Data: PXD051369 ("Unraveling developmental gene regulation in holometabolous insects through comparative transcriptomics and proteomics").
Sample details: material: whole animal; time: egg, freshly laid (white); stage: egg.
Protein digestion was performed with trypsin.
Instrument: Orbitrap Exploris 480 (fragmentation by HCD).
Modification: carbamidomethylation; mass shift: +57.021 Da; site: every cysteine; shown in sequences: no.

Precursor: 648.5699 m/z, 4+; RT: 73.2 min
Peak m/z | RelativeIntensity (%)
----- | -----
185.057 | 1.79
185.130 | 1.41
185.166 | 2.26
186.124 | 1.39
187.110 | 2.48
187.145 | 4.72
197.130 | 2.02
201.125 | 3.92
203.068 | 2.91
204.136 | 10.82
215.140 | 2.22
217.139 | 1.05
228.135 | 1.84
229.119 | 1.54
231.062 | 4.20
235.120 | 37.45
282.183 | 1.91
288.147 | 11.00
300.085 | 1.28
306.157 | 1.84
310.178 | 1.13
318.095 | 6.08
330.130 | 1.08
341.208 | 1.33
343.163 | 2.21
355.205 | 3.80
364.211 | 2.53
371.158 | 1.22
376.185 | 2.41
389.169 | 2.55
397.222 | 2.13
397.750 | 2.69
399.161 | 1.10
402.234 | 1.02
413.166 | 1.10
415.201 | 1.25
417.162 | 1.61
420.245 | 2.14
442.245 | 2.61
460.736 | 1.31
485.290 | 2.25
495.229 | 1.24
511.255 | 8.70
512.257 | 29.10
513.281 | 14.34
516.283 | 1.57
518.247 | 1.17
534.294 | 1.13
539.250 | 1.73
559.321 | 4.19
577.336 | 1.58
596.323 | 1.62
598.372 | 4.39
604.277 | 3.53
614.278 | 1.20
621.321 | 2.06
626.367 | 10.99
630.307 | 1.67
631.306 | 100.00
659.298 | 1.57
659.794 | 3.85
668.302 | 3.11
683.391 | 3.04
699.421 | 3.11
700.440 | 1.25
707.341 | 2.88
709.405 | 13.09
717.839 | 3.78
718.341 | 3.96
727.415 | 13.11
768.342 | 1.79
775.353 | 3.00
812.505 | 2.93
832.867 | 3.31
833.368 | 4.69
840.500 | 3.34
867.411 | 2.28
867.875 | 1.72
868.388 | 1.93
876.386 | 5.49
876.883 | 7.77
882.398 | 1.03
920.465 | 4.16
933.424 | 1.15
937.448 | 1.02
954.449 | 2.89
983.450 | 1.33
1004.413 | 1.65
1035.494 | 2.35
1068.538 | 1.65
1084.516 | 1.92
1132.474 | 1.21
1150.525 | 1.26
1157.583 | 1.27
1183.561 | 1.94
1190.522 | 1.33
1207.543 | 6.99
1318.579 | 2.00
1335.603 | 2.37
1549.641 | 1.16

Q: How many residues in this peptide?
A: 25 residues long.

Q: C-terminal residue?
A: Residue: lysine (K).

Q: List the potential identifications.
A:
  RDGLALTLSN(deam)DVQGDDGRPAYGDGK (prob. 98%)

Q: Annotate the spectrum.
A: 186.12 = y2-H2O, 187.11 = y2-NH3, 204.14 = y2, 300.09 = internal SN(deam)D-H2O, 318.10 = internal SN(deam)D, 330.13 = internal N(deam)DV, 343.16 = internal DVQ, 355.21 = b7-H2O++, 364.21 = b7++, 376.19 = y4, 417.16 = internal SN(deam)DV, 442.25 = b4, 460.74 = y9++, 485.29 = a5, 513.28 = b5, 518.25 = y10++, 539.25 = y5, 598.37 = a6, 604.28 = y12++, 626.37 = b6, 659.30 = y13-H2O++, 659.79 = y13-NH3++, 668.30 = y13++, 699.42 = a7, 707.34 = y7, 709.41 = b7-H2O, 717.84 = y14++, 718.34 = y14++ iso1, 727.42 = b7, 775.35 = y15++, 812.51 = a8, 832.87 = y16++, 833.37 = y16++ iso1, 840.50 = b8, 867.88 = y17-NH3++, 876.39 = y17++, 876.88 = y17++ iso1, 920.47 = y9, 983.45 = y19++, 1035.49 = y10, 1150.53 = y11, 1157.58 = b11, 1190.52 = y12-NH3, 1207.54 = y12, 1318.58 = y13-NH3, 1335.60 = y13

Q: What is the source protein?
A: Low molecular mass lipoprotein 3 (LP3, Q00802), residues 113 to 137 (not unique: other genes encoding it, 2).

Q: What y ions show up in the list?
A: y2, y4, y5, y7, y9, y10, y11, y12, y13, y14, y15, y16, y17 and y19.